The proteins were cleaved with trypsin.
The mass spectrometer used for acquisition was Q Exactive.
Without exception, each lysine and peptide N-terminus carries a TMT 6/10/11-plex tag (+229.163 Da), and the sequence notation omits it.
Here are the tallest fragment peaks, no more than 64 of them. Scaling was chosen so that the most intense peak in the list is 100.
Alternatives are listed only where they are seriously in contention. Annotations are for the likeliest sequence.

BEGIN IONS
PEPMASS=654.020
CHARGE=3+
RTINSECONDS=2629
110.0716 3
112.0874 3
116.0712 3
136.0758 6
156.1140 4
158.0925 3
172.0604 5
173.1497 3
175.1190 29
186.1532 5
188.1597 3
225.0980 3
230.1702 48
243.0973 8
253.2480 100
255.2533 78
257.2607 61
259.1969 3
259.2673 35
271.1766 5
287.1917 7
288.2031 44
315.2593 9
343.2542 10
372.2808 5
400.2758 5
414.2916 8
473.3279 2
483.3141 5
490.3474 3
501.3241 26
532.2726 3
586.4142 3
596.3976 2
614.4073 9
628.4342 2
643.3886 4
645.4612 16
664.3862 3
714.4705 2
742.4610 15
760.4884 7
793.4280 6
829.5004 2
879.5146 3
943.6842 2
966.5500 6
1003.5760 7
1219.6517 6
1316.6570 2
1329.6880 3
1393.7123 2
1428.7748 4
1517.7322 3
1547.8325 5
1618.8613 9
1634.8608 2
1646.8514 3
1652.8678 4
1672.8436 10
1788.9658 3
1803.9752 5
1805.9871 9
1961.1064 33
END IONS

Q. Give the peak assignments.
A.
y_1 +R	175.12
y_2 +L	288.20
y_4 +ED	532.27
b_1 +G	287.19
b_2 +I	400.28
b_3 +T	501.32
b_4 +Y	664.39
b_5 +E	793.43
b_8 +YKD	1428.77
b_10 +ED	1672.84
y_1-NH3	158.09
y_2-NH3	271.18
b_3-H2O	483.31
a_1	259.20
a_2	372.28
a_3	473.33
imm R-NH3	112.09
imm Y	136.08
tag ion	230.17

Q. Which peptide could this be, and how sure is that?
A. GITYEYKDEDLR (almost certain)
Probably mixed in: LASLQSENEDLKR/3 at m/z 654.38, with b_2 414.29, b_4 614.41, y_3 645.46, b_5 742.46, y_4 760.49, b_6 829.50, y_6 1003.58, y_8 1219.65, b_10 1316.66, y_11 1547.83, y_12 1618.86